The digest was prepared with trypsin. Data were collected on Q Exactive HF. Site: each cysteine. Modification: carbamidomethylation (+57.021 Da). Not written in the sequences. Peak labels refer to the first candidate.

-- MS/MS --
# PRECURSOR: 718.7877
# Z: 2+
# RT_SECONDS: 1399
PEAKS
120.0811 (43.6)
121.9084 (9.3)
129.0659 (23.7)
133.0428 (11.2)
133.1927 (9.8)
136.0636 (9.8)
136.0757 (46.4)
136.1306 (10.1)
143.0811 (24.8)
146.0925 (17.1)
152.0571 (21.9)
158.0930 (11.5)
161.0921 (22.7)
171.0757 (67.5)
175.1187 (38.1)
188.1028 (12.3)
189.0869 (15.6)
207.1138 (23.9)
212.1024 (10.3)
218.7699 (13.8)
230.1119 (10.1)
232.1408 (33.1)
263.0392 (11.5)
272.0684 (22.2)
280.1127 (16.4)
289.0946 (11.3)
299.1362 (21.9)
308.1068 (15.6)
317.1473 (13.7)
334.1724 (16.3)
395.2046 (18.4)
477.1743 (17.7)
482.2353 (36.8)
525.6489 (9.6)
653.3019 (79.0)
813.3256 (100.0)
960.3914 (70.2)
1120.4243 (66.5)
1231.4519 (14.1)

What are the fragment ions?
y1 +R 175.1187 | y2 +G 232.1408 | y3 +Y 395.2046 | y4 +S 482.2353 | y6 +GN 653.3019 | y7 +C 813.3256 | y8 +F 960.3914 | y9 +C 1120.4243 | b2 +ST 189.0869 | b3 +Q 317.1473 | b4 +C 477.1743 | y1-NH3 158.0930 | y10-NH3 1231.4519 | b2-H2O 171.0757 | b3-H2O 299.1362 | a2 161.0921 | int(TQ-H2O) 212.1024 | int(TQ) 230.1119 | int(CF-CO) 280.1127 | int(QC) 289.0946 | int(CF) 308.1068 | Imm-F 120.0811 | Imm-C(cam) 133.0428 | Imm-Y 136.0757

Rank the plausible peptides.
#1 STQCFCGNSYGR | 0.99

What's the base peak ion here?
m/z 813.3256 corresponds to y7, i.e. the last 7 residues (CGNSYGR), charge 1+.

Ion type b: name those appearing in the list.
b2, b3 and b4.

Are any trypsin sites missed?
Missed cleavages: none.

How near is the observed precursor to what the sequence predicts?
theoretical_mz=718.7877; error=0.0 ppm.